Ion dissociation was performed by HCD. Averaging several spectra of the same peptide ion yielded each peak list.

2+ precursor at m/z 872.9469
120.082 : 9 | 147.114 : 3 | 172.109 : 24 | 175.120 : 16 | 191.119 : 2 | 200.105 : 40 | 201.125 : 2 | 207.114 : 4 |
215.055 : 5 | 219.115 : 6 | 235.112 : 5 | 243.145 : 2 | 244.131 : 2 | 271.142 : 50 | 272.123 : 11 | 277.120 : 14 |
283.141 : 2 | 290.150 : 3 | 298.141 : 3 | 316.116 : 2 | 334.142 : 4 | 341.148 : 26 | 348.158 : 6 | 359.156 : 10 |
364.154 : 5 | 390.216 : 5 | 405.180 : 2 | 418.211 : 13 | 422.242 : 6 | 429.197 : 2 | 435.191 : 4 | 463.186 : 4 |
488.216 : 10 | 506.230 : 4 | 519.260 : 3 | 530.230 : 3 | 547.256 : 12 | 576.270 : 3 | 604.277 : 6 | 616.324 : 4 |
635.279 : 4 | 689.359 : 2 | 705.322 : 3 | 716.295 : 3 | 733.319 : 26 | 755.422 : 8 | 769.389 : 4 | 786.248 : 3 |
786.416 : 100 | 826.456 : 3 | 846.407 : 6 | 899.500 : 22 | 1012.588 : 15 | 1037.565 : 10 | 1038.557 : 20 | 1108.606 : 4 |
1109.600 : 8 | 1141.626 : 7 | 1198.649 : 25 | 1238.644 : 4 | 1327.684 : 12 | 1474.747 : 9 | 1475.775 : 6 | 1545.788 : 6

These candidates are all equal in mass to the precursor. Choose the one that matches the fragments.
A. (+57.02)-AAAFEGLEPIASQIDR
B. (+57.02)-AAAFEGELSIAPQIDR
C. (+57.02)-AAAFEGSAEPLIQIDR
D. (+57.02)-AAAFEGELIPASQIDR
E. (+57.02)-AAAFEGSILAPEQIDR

Select D ((+57.02)-AAAFEGELIPASQIDR). In terms of matched b and y ions, the counts are 15 for A, 16 for B, 12 for C, 18 for D and 12 for E.

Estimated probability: 99%
Peak annotations: 120.08 (imm(F)) | 172.11 (a2) | 175.12 (y1) | 191.12 (internal AF-CO) | 200.11 (b2) | 219.12 (internal AF) | 243.15 (a3) | 271.14 (b3) | 277.12 (internal FE) | 290.15 (y2) | 316.12 (internal EGE) | 334.14 (internal FEG) | 348.16 (internal AFE) | 390.22 (a4) | 405.18 (internal AFEG) | 418.21 (b4) | 429.20 (internal EGEL) | 463.19 (internal FEGE) | 519.26 (a5) | 547.26 (b5) | 604.28 (b6) | 689.36 (y6) | 705.32 (a7) | 733.32 (b7) | 769.39 (y7-NH3) | 786.42 (y7) | 846.41 (b8) | 899.50 (y8) | 1012.59 (y9) | 1141.63 (y10) | 1198.65 (y11) | 1327.68 (y12) | 1474.75 (y13) | 1475.78 (y13 13C) | 1545.79 (y14)